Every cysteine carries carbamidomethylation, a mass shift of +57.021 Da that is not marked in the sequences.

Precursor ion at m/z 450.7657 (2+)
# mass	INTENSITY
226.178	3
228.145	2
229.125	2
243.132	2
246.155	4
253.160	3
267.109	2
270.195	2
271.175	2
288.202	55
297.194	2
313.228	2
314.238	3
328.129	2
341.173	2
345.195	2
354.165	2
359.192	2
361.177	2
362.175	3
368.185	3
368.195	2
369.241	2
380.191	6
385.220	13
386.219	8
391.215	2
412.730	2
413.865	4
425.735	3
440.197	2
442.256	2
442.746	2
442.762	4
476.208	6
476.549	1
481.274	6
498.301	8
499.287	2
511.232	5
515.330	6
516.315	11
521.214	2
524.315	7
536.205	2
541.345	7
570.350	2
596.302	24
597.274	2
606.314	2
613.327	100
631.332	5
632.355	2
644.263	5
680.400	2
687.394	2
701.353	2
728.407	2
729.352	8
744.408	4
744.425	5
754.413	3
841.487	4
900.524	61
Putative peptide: RIDLDIR
Probability: 0.95
Elemental formula: C38H69N13O12 | Calculated monoisotopic mass: 899.5189 Da | Explained intensity: 66% | Backbone bonds with an ion: 5 of 6 | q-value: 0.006 | Source protein: ABC transporter ATP-binding protein (CCNA_03483, A0A0H3CCD9) | Position in protein: 29-35 | Species: Caulobacter vibrioides | Precursor neutral mass: 899.517 Da | Order taken from the database: I6-R7
Peaks accounted for:
* 270.195 = b2
* 271.175 = y2-17
* 288.202 = y2
* 368.195 = b3-17
* 385.220 = b3
* 442.256 = p-17^2
* 481.274 = b4-17
* 498.301 = b4
* 499.287 = y4-17
* 516.315 = y4
* 596.302 = b5-17
* 613.327 = b5
* 631.332 = y5
* 744.425 = y6
* 900.524 = p

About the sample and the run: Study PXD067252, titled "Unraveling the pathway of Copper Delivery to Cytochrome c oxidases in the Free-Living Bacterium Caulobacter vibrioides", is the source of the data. The sample was sourced from Caulobacter vibrioides NA1000. The sample: strain: NA1000; material: whole cells. Digestion enzyme: trypsin. The experiment used timsTOF Pro as its mass spectrometer.